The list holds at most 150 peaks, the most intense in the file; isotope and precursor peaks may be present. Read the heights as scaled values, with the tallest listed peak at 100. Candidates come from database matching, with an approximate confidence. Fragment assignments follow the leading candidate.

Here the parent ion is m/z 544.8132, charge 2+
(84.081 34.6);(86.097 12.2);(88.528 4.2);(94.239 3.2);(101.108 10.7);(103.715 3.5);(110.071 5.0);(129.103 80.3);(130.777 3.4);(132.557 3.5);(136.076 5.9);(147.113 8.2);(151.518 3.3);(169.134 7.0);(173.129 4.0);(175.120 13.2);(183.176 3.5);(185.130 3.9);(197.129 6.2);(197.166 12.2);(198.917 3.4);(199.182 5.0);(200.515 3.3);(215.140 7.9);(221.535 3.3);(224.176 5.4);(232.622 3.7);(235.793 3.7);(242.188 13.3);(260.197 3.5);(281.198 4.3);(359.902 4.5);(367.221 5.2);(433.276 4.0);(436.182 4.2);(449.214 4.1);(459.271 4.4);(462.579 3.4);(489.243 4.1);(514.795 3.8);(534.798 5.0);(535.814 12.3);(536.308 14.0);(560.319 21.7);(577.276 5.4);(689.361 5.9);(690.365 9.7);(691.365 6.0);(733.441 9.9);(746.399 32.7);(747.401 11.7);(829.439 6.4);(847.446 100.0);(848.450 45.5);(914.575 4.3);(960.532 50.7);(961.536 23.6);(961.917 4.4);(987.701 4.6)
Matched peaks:
| m/z | ion |
|---|---|
| 175.12 | y1 +R |
| 459.27 | y4 +NGL |
| 560.32 | y5 +T |
| 746.40 | y6 +W |
| 847.45 | y7 +T |
| 960.53 | y8 +L |
| 242.19 | b2 +KL |
| 829.44 | y7-H2O |
| 224.18 | b2-H2O |
| 101.11 | a1 |
| 535.81 | precursor-H2O(2+) |
| 536.31 | precursor-NH3(2+) |
| 197.13 | internal LT-H2O |
| 215.14 | internal LT |
| 84.08 | Imm-K-NH3 |
| 86.10 | Imm-L/I |
| 747.40 | y6 iso1 |
| 848.45 | y7 iso1 |
| 961.54 | y8 iso1 |
Sequence: KLTWTNGLR
Confidence: firm
Mods: none
Molecular formula: C49H81N15O13
Calculated monoisotopic mass: 1087.6138 Da
Mass error: -1.8 ppm
Cleavages seen: 6 of 8
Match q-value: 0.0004
Precursor neutral mass: 1087.612 Da

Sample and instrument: Species of origin: Prevotella intermedia ATCC 25611 = DSM 20706. Sample details: strain: ATCC 25611. Enzyme: trypsin. The spectra were recorded on Orbitrap Fusion Lumos.